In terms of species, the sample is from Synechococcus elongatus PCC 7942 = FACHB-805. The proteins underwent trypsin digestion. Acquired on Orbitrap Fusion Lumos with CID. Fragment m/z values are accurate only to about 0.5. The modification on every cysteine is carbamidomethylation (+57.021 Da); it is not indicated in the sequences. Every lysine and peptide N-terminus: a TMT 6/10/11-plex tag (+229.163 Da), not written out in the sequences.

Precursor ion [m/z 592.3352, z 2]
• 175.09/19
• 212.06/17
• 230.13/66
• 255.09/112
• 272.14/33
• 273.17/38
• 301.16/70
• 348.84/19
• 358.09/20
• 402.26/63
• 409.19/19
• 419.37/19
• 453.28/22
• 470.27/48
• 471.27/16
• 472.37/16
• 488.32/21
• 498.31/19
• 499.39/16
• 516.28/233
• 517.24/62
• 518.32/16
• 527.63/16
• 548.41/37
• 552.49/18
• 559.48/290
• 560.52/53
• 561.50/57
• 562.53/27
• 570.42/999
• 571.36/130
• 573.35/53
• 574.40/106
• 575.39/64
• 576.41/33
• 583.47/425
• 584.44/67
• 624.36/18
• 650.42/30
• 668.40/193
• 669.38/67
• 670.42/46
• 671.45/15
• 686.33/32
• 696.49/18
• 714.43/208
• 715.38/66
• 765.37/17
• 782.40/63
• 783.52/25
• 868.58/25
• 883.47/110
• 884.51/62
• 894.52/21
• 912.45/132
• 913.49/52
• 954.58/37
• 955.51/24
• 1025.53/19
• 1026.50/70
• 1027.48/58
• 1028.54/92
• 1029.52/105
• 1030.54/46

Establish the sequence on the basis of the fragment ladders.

Converting the precursor at m/z 592.3352 (2+) to neutral mass gives 1182.656 Da.

y ions, from the C-terminus, starting at water plus a proton (19.018):
y1 175.09: +156.07 = R
y2 272.14: +97.05 = P
y4 470.27: +198.13 = a gap, perhaps P + T, or V + V
y5 571.36: +101.09 = T
y6 668.40: +97.04 = P
y7 782.40: +114.00 = N
y8 883.47: +101.07 = T
Subtract the last y ion from the whole peptide (MH+): 300.19 = A with the terminal +229.16

b series, read from the N-terminus, beginning at a proton (1.007):
b1 301.16: +300.15 = A with the terminal +229.16
b2 402.26: +101.10 = T
b3 516.28: +114.02 = N
b5 714.43: +198.15 = a gap, perhaps P + T, or V + V
b7 912.45: +198.02 = a gap, perhaps P + T, or V + V
How far from the last b ion to MH+ minus water? 253.20 = a gap, perhaps P + R

Reading, N- to C-terminus: ATNPT{198.02}PR (unresolved stretches are given as masses).

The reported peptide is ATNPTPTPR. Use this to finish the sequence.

PT accounts for the 198.02 gap (calc. 198.100).
Calculated mass 1182.656 Da; observed 1182.656 Da.

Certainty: secure
Explained peaks: 175.09 -> y1; 272.14 -> y2; 470.27 -> y4; 571.36 -> y5; 668.40 -> y6; 782.40 -> y7; 883.47 -> y8; 301.16 -> b1; 402.26 -> b2; 516.28 -> b3; 714.43 -> b5; 912.45 -> b7; 255.09 -> y2-NH3; 453.28 -> y4-NH3; 650.42 -> y6-H2O; 498.31 -> b3-H2O; 894.52 -> b7-H2O; 273.17 -> a1; 488.32 -> a3; 583.47 -> precursor-H2O²⁺; 471.27 -> y4 13C; 517.24 -> b3 13C; 669.38 -> y6 13C; 715.38 -> b5 13C; 913.49 -> b7 13C